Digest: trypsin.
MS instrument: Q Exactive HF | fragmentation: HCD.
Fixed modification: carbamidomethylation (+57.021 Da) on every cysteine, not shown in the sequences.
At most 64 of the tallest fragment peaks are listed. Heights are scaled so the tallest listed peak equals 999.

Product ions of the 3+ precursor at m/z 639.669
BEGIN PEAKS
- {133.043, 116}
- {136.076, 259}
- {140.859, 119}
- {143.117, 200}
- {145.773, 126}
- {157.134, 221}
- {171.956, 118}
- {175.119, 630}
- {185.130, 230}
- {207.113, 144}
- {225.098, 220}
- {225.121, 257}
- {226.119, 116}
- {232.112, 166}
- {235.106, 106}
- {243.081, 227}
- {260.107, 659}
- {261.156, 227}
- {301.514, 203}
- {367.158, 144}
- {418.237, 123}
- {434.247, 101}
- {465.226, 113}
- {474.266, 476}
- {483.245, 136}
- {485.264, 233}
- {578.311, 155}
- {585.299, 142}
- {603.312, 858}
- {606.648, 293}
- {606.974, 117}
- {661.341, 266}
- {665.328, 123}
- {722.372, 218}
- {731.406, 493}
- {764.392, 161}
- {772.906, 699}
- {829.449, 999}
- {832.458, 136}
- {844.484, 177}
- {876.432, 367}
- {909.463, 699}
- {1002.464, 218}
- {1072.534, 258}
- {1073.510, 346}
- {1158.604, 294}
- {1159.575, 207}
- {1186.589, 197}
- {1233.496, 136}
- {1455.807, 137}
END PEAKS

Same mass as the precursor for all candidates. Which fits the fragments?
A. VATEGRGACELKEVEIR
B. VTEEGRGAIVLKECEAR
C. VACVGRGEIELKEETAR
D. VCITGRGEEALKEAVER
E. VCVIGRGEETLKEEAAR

D: VCITGRGEEALKEAVER. Matched b and y ions: 2 for A, 2 for B, 2 for C, 13 for D and 4 for E.

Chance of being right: 99%
Annotated peaks:
ion	m/z
y1	175.12
y4	474.27
y5	603.31
y6	731.41
y7	844.48
y14^2	772.91
y15^2	829.45
y16^2	909.46
y16^3	606.65
b2	260.11
b9	1002.46
b10	1073.51
b11	1186.59
b13^2	722.37
y5-H2O	585.30
y10-H2O^2	578.31
y14-NH3^2	764.39
a2	232.11
int(AL-CO)	157.13
int(AL)	185.13
immonium C(cam)	133.04